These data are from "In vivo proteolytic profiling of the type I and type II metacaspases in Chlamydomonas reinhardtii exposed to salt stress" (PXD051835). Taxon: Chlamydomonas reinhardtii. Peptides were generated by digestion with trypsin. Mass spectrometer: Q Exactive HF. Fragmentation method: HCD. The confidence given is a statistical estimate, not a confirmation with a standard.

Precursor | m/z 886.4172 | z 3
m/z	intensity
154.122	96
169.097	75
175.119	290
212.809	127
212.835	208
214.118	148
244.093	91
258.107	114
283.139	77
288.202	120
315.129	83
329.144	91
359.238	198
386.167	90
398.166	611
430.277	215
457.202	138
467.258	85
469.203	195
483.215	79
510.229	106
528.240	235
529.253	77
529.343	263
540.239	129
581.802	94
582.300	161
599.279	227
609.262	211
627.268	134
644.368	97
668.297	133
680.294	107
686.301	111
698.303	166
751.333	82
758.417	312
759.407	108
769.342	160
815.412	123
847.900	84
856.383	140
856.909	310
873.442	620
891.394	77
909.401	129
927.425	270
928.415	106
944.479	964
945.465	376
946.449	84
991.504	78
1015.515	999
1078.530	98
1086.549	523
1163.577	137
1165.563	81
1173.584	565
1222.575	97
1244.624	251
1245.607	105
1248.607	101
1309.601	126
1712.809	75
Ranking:
* AAAADGAASTSAPGAGDAASAAADNDVAALR (0.99)
Calculated mass: 2656.2325 Da; Source protein: Uncharacterized protein (CHLRE_12g552550v5, A0A2K3D633); Location: 10-40; Taxon: Chlamydomonas reinhardtii; Neutral mass: 2656.230 Da
Fragment ions: y10 (1015.515) | y9 (944.479) | y8 (873.442) | PGAGD internal (398.166) | y12 (1173.584) | y11 (1086.549) | y7 (758.417) | y19^2 (856.909) | y1 (175.119) | b12-H2O (927.425) | y5 (529.343) | y13 (1244.624) | b7 (528.240) | b8 (599.279) | y4 (430.277) | y3 (359.238) | PGAGDA internal (469.203) | b10-H2O (769.342) | b3 (214.118) | b11-H2O (856.383) | b6 (457.202) | b9-H2O (668.297) | y2 (288.202) | AAD internal (258.107) | b9 (686.301) | b7-H2O (510.229) | y28^2 (1222.575) | y6 (644.368) | ADG internal (244.093) | NDV internal (329.144) | y19-H2O^2 (847.900) | AADG internal (315.129) | PGAG internal (283.139) | y19 (1712.809) | AP internal (169.097)